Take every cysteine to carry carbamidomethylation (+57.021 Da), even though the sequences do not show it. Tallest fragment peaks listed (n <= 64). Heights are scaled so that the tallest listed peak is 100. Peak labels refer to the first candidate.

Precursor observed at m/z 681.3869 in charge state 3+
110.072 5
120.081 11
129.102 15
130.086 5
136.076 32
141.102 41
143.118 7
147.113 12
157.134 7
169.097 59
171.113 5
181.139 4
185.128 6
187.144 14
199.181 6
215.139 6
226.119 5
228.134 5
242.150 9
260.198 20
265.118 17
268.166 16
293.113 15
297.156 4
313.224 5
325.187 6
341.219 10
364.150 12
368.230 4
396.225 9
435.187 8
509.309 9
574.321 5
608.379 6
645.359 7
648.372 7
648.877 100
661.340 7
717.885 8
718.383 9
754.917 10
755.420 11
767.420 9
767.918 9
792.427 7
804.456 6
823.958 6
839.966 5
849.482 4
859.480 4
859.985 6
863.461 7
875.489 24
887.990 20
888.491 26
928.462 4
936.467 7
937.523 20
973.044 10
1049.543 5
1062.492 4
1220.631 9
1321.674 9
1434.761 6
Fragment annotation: 120.081 immonium F, 129.102 y1-H2O, 130.086 y1-NH3, 141.102 a2, 143.118 AV-CO internal, 147.113 y1, 157.134 AI-CO internal, 169.097 b2, 171.113 AV internal, 185.128 AI internal, 187.144 LT-CO internal, 215.139 LT internal, 228.134 AVG internal, 242.150 GAI internal, 260.198 y2, 268.166 b3, 325.187 b4, 341.219 VGAI internal, 368.230 a5, 396.225 b5, 509.309 b6, 574.321 y6, 608.379 b7, 645.359 y7, 661.340 y14^2, 717.885 y15^2, 718.383 y15^2 isotope, 767.420 y16^2, 767.918 y16^2 isotope, 792.427 y8, 823.958 y17^2, 859.480 y18^2, 859.985 y18^2 isotope, 863.461 y9, 887.990 y19^2, 888.491 y19^2 isotope, 937.523 y20^2, 973.044 y21^2, 1220.631 y13, 1321.674 y14, 1434.761 y15
Sequences that fit:
#1 PAVGAIVLTGGDKAFAAGADIK (prob. 0.90)
Modifications: none
Formula: C92H152N24O28
Monoisotopic mass: 2041.1208 Da
Backbone bonds with an ion: 15 of 21
Observed mass: 2041.139 Da

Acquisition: The sample is from Homo sapiens. The sample: extract: whole proteome; method: triplex SILAC (light/medium/heavy), basic reversed-phase fractionation, Q Exactive; silac mix: light DMSO, medium lenalidomide 1 uM, heavy lenalidomide 10 uM; fraction: 06. Which fragmentation method? HCD.